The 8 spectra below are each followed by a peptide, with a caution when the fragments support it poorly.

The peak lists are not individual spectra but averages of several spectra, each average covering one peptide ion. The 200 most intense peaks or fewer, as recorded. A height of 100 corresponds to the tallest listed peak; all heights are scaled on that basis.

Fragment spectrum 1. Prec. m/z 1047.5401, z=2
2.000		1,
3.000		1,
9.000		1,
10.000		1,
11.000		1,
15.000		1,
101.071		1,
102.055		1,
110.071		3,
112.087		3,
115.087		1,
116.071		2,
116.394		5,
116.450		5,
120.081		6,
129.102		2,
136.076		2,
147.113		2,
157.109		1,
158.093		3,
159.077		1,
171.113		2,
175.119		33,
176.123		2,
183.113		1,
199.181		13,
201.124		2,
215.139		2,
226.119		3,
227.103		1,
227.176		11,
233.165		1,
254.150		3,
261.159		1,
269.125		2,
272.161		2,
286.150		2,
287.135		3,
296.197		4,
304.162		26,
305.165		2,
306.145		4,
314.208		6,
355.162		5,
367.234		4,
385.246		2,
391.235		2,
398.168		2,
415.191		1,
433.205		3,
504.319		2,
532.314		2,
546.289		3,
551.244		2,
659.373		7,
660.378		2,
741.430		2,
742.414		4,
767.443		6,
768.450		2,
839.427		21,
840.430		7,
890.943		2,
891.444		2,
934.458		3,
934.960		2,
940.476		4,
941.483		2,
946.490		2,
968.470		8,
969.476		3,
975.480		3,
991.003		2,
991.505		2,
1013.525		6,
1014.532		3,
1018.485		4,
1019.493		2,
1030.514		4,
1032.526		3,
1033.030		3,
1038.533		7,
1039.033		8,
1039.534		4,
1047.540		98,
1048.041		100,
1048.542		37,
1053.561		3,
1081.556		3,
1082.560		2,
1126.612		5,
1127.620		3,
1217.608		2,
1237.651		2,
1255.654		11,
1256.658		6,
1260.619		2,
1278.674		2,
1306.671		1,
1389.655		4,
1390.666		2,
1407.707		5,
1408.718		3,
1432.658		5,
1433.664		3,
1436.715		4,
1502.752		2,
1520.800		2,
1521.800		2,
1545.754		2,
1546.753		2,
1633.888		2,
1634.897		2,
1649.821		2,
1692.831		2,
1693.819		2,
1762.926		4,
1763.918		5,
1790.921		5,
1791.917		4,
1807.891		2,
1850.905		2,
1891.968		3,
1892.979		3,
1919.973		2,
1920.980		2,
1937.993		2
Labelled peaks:
* 101.071 = imm. Q
* 102.055 = imm. E
* 112.087 = imm. R-NH3
* 120.081 = imm. F
* 157.109 = y1-H2O
* 158.093 = y1-NH3
* 159.077 = int(SA)
* 171.113 = int(IG)
* 175.119 = y1
* 176.123 = y1 13C
* 183.113 = int(LS-H2O)
* 199.181 = a2
* 201.124 = int(LS)
* 226.119 = int(PQ)
* 227.176 = b2
* 233.165 = int(FI-CO)
* 254.150 = int(LSA-H2O)
* 261.159 = int(FI)
* 272.161 = int(LSA)
* 286.150 = y2-H2O
* 287.135 = y2-NH3
* 296.197 = b3-H2O
* 304.162 = y2
* 305.165 = y2 13C
* 306.145 = int(SAF)
* 314.208 = b3
* 355.162 = int(PQE)
* 367.234 = b4-H2O
* 385.246 = b4
* 415.191 = y3-H2O
* 433.205 = y3
* 504.319 = a5
* 532.314 = b5
* 546.289 = y4
* 659.373 = y5
* 660.378 = y5 13C
* 839.427 = b8
* 840.430 = b8 13C
* 890.943 = y15^2
* 891.444 = y15^2 13C
* 934.458 = y16^2
* 934.960 = y16^2 13C
* 940.476 = a9
* 941.483 = a9 13C
* 968.470 = b9
* 969.476 = b9 13C
* 991.003 = y17^2
* 991.505 = y17^2 13C
* 1013.525 = y8
* 1014.532 = y8 13C
* 1038.533 = precursor-H2O^2
* 1039.033 = precursor-H2O^2 13C
* 1039.534 = precursor-H2O^2 13C2
* 1047.540 = precursor^2
* 1048.041 = precursor^2 13C
* 1048.542 = precursor^2 13C2
* 1053.561 = a10
* 1081.556 = b10
* 1082.560 = b10 13C
* 1126.612 = y9
* 1127.620 = y9 13C
* 1237.651 = y10-H2O
* 1255.654 = y10
* 1256.658 = y10 13C
* 1278.674 = a12
* 1306.671 = b12
* 1432.658 = y12-NH3
* 1433.664 = y12-NH3 13C
* 1545.754 = y13-NH3
* 1546.753 = y13-NH3 13C
* 1762.926 = a16
* 1763.918 = a16 13C
* 1790.921 = b16
* 1791.917 = b16 13C
* 1891.968 = a17
* 1892.979 = a17 13C
* 1919.973 = b17
* 1920.980 = b17 13C
Interpretation: ILSAFIGDEIPQEILEER, carrying a sodium ion in place of a proton (+21.982 Da) at an undetermined site
Confidence: near certain
Organism: Escherichia coli

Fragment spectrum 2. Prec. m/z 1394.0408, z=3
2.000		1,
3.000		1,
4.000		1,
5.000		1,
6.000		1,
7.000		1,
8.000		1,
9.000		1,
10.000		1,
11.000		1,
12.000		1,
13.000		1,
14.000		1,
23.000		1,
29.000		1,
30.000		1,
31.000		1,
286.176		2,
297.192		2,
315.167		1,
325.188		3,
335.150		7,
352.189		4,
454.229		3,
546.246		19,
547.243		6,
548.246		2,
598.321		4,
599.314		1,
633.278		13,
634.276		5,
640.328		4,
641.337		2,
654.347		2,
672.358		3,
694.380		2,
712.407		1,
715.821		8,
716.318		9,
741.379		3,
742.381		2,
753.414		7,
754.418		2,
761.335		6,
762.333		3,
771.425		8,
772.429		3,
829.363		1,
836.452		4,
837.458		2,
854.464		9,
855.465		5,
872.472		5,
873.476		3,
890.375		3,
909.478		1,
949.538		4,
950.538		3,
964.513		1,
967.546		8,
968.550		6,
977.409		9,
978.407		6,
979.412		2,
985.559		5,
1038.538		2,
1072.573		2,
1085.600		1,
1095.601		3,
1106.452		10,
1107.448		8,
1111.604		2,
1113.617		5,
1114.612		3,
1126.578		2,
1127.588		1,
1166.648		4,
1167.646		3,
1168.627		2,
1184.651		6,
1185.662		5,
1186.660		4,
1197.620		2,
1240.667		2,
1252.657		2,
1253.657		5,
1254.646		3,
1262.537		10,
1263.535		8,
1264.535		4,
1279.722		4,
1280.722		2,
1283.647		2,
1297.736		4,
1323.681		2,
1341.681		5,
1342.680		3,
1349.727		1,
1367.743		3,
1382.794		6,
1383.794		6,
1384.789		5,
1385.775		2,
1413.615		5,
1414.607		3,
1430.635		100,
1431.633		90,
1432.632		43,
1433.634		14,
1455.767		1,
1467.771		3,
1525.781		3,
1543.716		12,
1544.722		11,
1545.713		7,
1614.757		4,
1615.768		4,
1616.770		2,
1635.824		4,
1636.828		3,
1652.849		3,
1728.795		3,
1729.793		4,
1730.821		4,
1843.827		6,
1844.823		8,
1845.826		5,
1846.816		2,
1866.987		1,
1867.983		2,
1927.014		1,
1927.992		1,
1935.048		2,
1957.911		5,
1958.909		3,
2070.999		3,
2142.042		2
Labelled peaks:
* 286.176 = b3
* 325.188 = int(PAGV)
* 335.150 = y2
* 454.229 = int(PAGVE)
* 546.246 = y4
* 547.243 = y4 13C
* 548.246 = y4 13C2
* 633.278 = y5
* 634.276 = y5 13C
* 654.347 = b7-H2O
* 672.358 = b7
* 715.821 = y13^2
* 716.318 = y13^2 13C
* 753.414 = b8-H2O
* 754.418 = b8-H2O 13C
* 761.335 = y6
* 762.333 = y6 13C
* 771.425 = b8
* 772.429 = b8 13C
* 854.464 = b9-H2O
* 855.465 = b9-H2O 13C
* 872.472 = b9
* 873.476 = b9 13C
* 890.375 = y7
* 967.546 = b10-H2O
* 968.550 = b10-H2O 13C
* 977.409 = y8
* 978.407 = y8 13C
* 979.412 = y8 13C2
* 985.559 = b10
* 1095.601 = b11-H2O
* 1106.452 = y9
* 1107.448 = y9 13C
* 1113.617 = b11
* 1114.612 = b11 13C
* 1166.648 = b12-H2O
* 1167.646 = b12-H2O 13C
* 1184.651 = b12
* 1185.662 = b12 13C
* 1186.660 = b12 13C2
* 1262.537 = y11
* 1263.535 = y11 13C
* 1264.535 = y11 13C2
* 1279.722 = b13-H2O
* 1280.722 = b13-H2O 13C
* 1297.736 = b13
* 1367.743 = b14-NH3
* 1413.615 = y13-NH3
* 1414.607 = y13-NH3 13C
* 1430.635 = y13
* 1431.633 = y13 13C
* 1432.632 = y13 13C2
* 1433.634 = y13 13C3
* 1543.716 = y14
* 1544.722 = y14 13C
* 1545.713 = y14 13C2
* 1614.757 = y15
* 1615.768 = y15 13C
* 1616.770 = y15 13C2
* 1729.793 = y16
* 1730.821 = y16 13C
* 1844.823 = y17
* 1845.826 = y17 13C
* 1846.816 = y17 13C2
* 1957.911 = y18
* 1958.909 = y18 13C
Interpretation: ITALGDTVTIQALSGNGEALLALLDN[+0.9840]ALPAGVESEQSPNC[+57.0215]R
Confidence: likely
Other candidates: ITALGDTVTIQALSGN[+0.9840]GEALLALLDNALPAGVESEQSPNC[+57.0215]R [long shot]
Organism: Escherichia coli

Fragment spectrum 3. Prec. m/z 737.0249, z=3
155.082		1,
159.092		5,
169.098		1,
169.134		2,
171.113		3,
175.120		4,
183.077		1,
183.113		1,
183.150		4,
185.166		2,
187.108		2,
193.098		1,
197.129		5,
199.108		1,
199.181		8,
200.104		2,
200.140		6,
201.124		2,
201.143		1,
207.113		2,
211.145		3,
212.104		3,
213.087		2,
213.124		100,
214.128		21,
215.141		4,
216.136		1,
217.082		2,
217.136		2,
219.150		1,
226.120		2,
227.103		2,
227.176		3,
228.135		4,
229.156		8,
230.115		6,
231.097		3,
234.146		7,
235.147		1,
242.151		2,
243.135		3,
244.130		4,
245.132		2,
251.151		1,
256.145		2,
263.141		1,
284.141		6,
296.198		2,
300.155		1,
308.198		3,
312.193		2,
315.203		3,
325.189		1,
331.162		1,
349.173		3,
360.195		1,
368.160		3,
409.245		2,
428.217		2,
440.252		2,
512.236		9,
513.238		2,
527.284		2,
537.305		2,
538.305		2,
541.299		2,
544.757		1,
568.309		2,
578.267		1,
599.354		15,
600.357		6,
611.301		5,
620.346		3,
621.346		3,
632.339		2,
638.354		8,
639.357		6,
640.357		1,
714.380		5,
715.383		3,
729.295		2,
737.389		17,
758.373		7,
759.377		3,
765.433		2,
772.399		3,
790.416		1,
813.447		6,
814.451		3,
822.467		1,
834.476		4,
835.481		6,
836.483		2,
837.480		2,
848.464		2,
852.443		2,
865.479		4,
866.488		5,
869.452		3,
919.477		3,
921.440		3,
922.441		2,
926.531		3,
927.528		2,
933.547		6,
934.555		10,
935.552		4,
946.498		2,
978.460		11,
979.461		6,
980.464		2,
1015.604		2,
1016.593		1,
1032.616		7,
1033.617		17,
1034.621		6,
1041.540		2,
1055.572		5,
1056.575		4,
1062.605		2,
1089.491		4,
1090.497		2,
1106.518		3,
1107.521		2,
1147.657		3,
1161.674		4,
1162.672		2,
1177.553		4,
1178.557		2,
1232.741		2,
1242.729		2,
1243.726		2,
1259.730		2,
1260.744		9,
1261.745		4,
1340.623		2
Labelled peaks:
* 159.092 = imm. W
* 199.181 = a2
* 216.136 = y2-H2O
* 227.176 = b2
* 234.146 = y2
* 235.147 = y2 13C
* 331.162 = y3-H2O
* 349.173 = y3
* 512.236 = y4
* 513.238 = y4 13C
* 544.757 = y9-H2O^2
* 568.309 = b6-H2O
* 611.301 = y5
* 758.373 = y6
* 759.377 = y6 13C
* 869.452 = b8
* 921.440 = y7
* 922.441 = y7 13C
* 978.460 = y8
* 979.461 = y8 13C
* 980.464 = y8 13C2
* 1089.491 = y9-NH3
* 1090.497 = y9-NH3 13C
* 1106.518 = y9
* 1107.521 = y9 13C
* 1177.553 = y10
* 1178.557 = y10 13C
* 1340.623 = y11
Interpretation: IIGNSTPWYAQGYFVYDSK
Confidence: near certain
Organism: Escherichia coli
Residues the ladder does not order: G3-W8, S18-K19

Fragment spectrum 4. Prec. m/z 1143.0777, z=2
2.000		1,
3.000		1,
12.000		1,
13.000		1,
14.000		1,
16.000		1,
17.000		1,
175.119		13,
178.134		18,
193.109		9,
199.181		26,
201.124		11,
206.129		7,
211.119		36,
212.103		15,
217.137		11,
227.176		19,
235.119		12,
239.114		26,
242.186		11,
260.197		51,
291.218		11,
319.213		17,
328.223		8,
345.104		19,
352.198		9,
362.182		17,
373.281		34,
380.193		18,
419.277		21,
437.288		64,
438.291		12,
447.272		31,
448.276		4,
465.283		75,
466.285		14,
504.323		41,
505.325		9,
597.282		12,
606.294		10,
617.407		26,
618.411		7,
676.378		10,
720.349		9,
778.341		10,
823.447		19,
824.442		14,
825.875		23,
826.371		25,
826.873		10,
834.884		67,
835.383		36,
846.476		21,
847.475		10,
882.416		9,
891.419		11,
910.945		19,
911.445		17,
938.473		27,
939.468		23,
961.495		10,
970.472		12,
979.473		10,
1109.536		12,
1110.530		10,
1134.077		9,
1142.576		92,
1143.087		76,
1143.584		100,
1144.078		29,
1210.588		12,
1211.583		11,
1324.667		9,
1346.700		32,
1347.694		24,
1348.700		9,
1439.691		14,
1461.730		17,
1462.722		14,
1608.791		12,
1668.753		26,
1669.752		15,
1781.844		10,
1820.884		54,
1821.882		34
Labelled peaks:
* 199.181 = a2
* 211.119 = int(TH-CO)
* 227.176 = b2
* 235.119 = int(HP)
* 239.114 = int(TH)
* 242.186 = y2-H2O
* 260.197 = y2
* 328.223 = b3
* 345.104 = int(DND)
* 352.198 = int(ITH)
* 373.281 = y3
* 437.288 = a4
* 438.291 = a4 13C
* 447.272 = b4-H2O
* 448.276 = b4-H2O 13C
* 465.283 = b4
* 466.285 = b4 13C
* 504.323 = y4
* 505.325 = y4 13C
* 597.282 = b11-H2O^2
* 606.294 = b11^2
* 617.407 = y5
* 618.411 = y5 13C
* 720.349 = b13^2
* 825.875 = b15-H2O^2
* 826.371 = b15-NH3^2
* 826.873 = b15-NH3^2 13C
* 834.884 = b15^2
* 835.383 = b15^2 13C
* 846.476 = y7
* 847.475 = y7 13C
* 882.416 = b16-H2O^2
* 891.419 = b16^2
* 910.945 = y16^2
* 911.445 = y16^2 13C
* 961.495 = y8
* 970.472 = y17-H2O^2
* 979.473 = y17^2
* 1134.077 = precursor-H2O^2
* 1143.087 = precursor^2
* 1143.584 = precursor^2 13C
* 1144.078 = precursor^2 13C2
* 1324.667 = b12
* 1346.700 = y12
* 1347.694 = y12 13C
* 1348.700 = y12 13C2
* 1439.691 = b13
* 1461.730 = y13
* 1462.722 = y13 13C
* 1608.791 = y14
* 1668.753 = b15
* 1669.752 = b15 13C
* 1781.844 = b16
* 1820.884 = y16
* 1821.882 = y16 13C
Interpretation: IITHPN[+0.9840]FN[+0.9840]GNTLDNDIMLIK
Confidence: likely
Other candidates: IITHPNFN[+0.9840]GN[+0.9840]TLDNDIMLIK [long shot]

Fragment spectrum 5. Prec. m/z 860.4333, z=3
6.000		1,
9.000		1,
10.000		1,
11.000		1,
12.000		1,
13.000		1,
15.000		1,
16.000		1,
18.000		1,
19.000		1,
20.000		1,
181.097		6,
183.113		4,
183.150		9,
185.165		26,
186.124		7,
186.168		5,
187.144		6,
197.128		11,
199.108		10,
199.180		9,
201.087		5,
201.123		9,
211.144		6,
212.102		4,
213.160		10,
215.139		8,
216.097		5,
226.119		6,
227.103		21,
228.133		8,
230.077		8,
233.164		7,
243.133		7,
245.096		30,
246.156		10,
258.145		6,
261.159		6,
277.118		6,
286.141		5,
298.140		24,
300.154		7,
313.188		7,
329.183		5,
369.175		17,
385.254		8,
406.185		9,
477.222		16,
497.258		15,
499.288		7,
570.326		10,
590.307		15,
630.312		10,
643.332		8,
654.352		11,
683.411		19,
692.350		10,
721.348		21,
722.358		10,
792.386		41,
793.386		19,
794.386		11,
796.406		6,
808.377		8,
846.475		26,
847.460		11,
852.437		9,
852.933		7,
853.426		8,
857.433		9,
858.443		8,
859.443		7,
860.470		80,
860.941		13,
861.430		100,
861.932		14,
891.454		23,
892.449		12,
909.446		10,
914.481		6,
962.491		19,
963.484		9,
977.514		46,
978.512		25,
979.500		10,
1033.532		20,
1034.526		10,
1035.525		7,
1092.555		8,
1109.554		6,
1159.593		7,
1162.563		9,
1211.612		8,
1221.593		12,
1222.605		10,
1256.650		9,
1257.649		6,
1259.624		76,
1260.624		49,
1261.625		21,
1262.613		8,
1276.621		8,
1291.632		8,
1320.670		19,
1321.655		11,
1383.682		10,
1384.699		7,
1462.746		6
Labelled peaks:
* 186.124 = b2
* 197.128 = int(VP)
* 199.108 = int(PE-CO)
* 201.087 = int(EA)
* 227.103 = int(PE)
* 245.096 = int(PM[+15.9949])
* 246.156 = y2
* 298.140 = int(PEA)
* 313.188 = int(AAVA)
* 369.175 = int(PEAA)
* 406.185 = y3
* 477.222 = y4
* 499.288 = b5
* 570.326 = b6
* 590.307 = y5
* 630.312 = y12^2
* 683.411 = b7
* 721.348 = y6
* 722.358 = y6 13C
* 792.386 = y7
* 793.386 = y7 13C
* 794.386 = y7 13C2
* 846.475 = b8
* 891.454 = y8
* 892.449 = y8 13C
* 962.491 = y9
* 963.484 = y9 13C
* 977.514 = b9
* 978.512 = b9 13C
* 979.500 = b9 13C2
* 1033.532 = y10
* 1034.526 = y10 13C
* 1035.525 = y10 13C2
* 1162.563 = y11
* 1221.593 = b11
* 1222.605 = b11 13C
* 1259.624 = y12
* 1260.624 = y12 13C
* 1261.625 = y12 13C2
* 1262.613 = y12 13C3
* 1320.670 = b12
* 1321.655 = b12 13C
Interpretation: KGDVVAIYMPM[+15.9949]VPEAAVAMLAC[+57.0215]AR
Confidence: likely
Other candidates: KGDVVAIYM[+15.9949]PMVPEAAVAMLAC[+57.0215]AR [long shot]
Organism: Escherichia coli

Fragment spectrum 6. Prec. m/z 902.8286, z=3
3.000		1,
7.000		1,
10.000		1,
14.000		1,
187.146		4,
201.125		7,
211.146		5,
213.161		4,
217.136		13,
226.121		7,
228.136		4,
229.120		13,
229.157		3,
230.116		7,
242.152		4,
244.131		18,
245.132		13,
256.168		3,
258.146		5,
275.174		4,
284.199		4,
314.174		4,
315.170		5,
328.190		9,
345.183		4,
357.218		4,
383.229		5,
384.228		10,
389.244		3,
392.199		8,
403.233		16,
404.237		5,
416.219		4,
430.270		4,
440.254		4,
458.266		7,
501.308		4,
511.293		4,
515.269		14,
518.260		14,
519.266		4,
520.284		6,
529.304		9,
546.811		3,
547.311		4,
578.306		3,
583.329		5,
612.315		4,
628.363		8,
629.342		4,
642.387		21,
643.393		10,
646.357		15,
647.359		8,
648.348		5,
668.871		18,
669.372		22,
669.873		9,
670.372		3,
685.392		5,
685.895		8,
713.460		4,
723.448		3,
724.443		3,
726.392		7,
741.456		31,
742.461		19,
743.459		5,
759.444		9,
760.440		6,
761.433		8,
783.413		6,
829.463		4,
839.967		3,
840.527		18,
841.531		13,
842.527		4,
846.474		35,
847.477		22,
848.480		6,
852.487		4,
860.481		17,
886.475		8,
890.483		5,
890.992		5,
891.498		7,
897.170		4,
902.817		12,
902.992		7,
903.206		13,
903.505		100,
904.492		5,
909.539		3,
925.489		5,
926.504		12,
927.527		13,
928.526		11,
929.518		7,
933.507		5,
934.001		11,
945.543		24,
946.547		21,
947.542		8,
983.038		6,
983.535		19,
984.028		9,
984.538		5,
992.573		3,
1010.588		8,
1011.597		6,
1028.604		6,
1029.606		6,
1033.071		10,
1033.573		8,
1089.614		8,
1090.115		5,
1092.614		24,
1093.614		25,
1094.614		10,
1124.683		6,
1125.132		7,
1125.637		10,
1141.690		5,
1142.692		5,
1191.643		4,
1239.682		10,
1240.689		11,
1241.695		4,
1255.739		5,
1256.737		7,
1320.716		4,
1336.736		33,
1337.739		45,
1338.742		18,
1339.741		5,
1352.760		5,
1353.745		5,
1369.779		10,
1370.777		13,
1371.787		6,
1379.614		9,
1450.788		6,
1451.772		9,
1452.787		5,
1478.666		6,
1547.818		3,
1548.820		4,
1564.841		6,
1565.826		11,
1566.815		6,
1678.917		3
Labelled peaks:
* 201.125 = int(SL)
* 213.161 = int(LV)
* 217.136 = int(PF-CO)
* 226.121 = b2-H2O
* 228.136 = int(LN)
* 244.131 = b2
* 245.132 = int(PF)
* 258.146 = y2-NH3
* 275.174 = y2
* 284.199 = int(ALV)
* 315.170 = y6-NH3^2
* 345.183 = b3
* 357.218 = int(LKD)
* 392.199 = int(PFF)
* 403.233 = y4
* 404.237 = y4 13C
* 416.219 = int(STLN)
* 430.270 = a4
* 440.254 = b4-H2O
* 458.266 = b4
* 501.308 = a5
* 511.293 = b5-H2O
* 518.260 = y5
* 519.266 = y5 13C
* 529.304 = b5
* 546.811 = y10^2
* 547.311 = y10^2 13C
* 578.306 = int(PFFVS)
* 628.363 = b12^2
* 629.342 = y6-NH3
* 642.387 = b6
* 643.393 = b6 13C
* 646.357 = y6
* 647.359 = y6 13C
* 668.871 = y12^2
* 669.372 = y12^2 13C
* 669.873 = y12^2 13C2
* 670.372 = y12^2 13C3
* 685.895 = b13^2
* 713.460 = a7
* 723.448 = b7-H2O
* 724.443 = b7-NH3
* 726.392 = y13^2
* 741.456 = b7
* 742.461 = b7 13C
* 743.459 = b7 13C2
* 759.444 = y7
* 760.440 = y7 13C
* 783.413 = y14^2
* 829.463 = y8-NH3
* 839.967 = y15^2
* 840.527 = b8
* 841.531 = b8 13C
* 842.527 = b8 13C2
* 846.474 = y8
* 847.477 = y8 13C
* 848.480 = y8 13C2
* 890.483 = y16^2
* 890.992 = y16^2 13C
* 891.498 = y16^2 13C2
* 897.170 = precursor-NH3^3
* 909.539 = b9-H2O
* 925.489 = y17-NH3^2
* 934.001 = y17^2
* 945.543 = y9
* 946.547 = y9 13C
* 947.542 = y9 13C2
* 983.535 = y18^2
* 984.028 = y18^2 13C
* 984.538 = y18^2 13C2
* 1010.588 = b10-H2O
* 1011.597 = b10-H2O 13C
* 1028.604 = b10
* 1029.606 = b10 13C
* 1033.071 = y19^2
* 1033.573 = y19^2 13C
* 1089.614 = y20^2
* 1090.115 = y20^2 13C
* 1092.614 = y10
* 1093.614 = y10 13C
* 1094.614 = y10 13C2
* 1124.683 = b11-NH3
* 1125.132 = y21^2
* 1125.637 = y21^2 13C
* 1141.690 = b11
* 1142.692 = b11 13C
* 1239.682 = y11
* 1240.689 = y11 13C
* 1241.695 = y11 13C2
* 1255.739 = b12
* 1256.737 = b12 13C
* 1336.736 = y12
* 1337.739 = y12 13C
* 1338.742 = y12 13C2
* 1339.741 = y12 13C3
* 1352.760 = b13-H2O
* 1353.745 = b13-NH3
* 1370.777 = b13
* 1371.787 = b13 13C
* 1450.788 = b14-NH3
* 1451.772 = y13
* 1452.787 = y13 13C
* 1547.818 = y14-H2O
* 1548.820 = y14-NH3
* 1565.826 = y14
* 1566.815 = y14 13C
* 1678.917 = y15
Interpretation: KDTIALVVSTLNN[+0.9840]PFFVSLKDGAQK
Confidence: very likely
Other candidates: KDTIALVVSTLN[+0.9840]NPFFVSLKDGAQK [long shot]
Organism: Escherichia coli
Residues the ladder does not order: K1-D2, G22-A23, Q24-K25

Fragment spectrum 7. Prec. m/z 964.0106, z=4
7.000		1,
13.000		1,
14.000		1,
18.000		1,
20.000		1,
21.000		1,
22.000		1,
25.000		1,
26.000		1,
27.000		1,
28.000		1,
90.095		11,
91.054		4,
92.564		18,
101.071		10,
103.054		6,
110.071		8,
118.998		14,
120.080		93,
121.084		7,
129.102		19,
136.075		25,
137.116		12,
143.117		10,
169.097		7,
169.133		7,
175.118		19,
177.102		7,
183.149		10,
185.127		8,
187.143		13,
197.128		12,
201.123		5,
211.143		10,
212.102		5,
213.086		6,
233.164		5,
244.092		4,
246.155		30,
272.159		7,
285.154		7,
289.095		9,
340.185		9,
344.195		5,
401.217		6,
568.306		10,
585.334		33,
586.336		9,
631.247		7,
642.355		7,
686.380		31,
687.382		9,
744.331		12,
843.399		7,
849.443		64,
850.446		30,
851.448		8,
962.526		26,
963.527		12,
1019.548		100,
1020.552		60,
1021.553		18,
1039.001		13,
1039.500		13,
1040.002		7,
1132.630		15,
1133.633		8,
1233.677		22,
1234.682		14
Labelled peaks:
* 101.071 = imm. Q
* 120.080 = imm. F
* 121.084 = imm. F 13C
* 136.075 = imm. Y
* 175.118 = y1
* 183.149 = int(PL-CO)
* 211.143 = int(PL)
* 244.092 = int(EN)
* 246.155 = y2
* 272.159 = int(TLG)
* 285.154 = int(NGL)
* 289.095 = int(CGGA)
* 340.185 = int(PLE)
* 568.306 = y5-NH3
* 585.334 = y5
* 586.336 = y5 13C
* 686.380 = y6
* 687.382 = y6 13C
* 744.331 = b8
* 843.399 = b9
* 849.443 = y7
* 850.446 = y7 13C
* 851.448 = y7 13C2
* 1019.548 = y9
* 1020.552 = y9 13C
* 1021.553 = y9 13C2
* 1039.001 = b20^2
* 1039.500 = b20^2 13C
* 1040.002 = b20^2 13C2
* 1132.630 = y10
* 1133.633 = y10 13C
* 1233.677 = y11
* 1234.682 = y11 13C
Interpretation: ICGGAENVVKTETQQTFVNGLLGFITLGIYTPLEAR
Confidence: very likely
Organism: Escherichia coli
Residues the ladder does not order: I1-V8, K10-G20, L21-I25, G28-I29, P32-E34

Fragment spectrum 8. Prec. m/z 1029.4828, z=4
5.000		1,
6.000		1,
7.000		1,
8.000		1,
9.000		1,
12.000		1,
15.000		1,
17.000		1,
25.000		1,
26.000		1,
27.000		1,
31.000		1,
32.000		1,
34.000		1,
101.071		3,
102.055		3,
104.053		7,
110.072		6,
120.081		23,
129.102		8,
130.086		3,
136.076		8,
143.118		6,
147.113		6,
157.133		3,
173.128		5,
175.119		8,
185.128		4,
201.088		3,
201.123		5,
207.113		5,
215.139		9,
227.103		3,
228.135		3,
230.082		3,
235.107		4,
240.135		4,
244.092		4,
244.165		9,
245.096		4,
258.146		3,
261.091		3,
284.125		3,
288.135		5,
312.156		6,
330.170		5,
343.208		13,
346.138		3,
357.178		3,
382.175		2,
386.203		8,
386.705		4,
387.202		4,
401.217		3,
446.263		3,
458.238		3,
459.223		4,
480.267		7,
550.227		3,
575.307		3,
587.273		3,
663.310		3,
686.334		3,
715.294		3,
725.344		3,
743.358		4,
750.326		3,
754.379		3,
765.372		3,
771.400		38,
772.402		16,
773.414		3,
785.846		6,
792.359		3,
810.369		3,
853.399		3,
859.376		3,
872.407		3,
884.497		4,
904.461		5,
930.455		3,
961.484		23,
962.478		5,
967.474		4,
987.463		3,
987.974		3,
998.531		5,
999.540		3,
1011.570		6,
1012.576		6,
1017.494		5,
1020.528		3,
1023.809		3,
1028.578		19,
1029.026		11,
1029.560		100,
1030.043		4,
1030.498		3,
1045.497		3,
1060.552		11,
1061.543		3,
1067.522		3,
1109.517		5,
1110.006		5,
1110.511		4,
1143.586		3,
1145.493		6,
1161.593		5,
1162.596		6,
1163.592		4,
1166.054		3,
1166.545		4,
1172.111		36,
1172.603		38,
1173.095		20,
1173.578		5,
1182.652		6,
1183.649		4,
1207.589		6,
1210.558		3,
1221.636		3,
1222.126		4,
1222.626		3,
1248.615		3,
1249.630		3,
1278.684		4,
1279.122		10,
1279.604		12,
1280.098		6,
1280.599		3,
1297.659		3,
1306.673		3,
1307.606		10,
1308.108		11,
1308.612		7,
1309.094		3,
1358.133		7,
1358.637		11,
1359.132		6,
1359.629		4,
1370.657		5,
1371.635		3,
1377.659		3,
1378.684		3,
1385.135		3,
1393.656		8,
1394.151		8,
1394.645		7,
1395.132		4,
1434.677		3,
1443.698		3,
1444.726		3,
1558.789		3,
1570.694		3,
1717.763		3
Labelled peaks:
* 102.055 = imm. E
* 110.072 = imm. H
* 120.081 = imm. F
* 136.076 = imm. Y
* 175.119 = y1
* 215.139 = a2
* 284.125 = int(GPE)
* 312.156 = b3-H2O
* 330.170 = b3
* 343.208 = y3
* 357.178 = int(GELG)
* 382.175 = int(SFF)
* 386.203 = y7^2
* 386.705 = y7^2 13C
* 459.223 = b4-H2O
* 480.267 = y4
* 663.310 = b6-H2O
* 754.379 = y7-NH3
* 771.400 = y7
* 772.402 = y7 13C
* 773.414 = y7 13C2
* 792.359 = b7-H2O
* 810.369 = b7
* 884.497 = y8
* 1109.517 = b10-H2O
* 1110.511 = b10-H2O 13C
* 1210.558 = b11-H2O
Interpretation: IESFFGELGFTVATGPEIEDDYHN[+0.9840]FDALN[+0.9840]IPGHHPAR
Confidence: toss-up

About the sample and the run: Source species: Escherichia coli. Spectra were acquired by HCD fragmentation.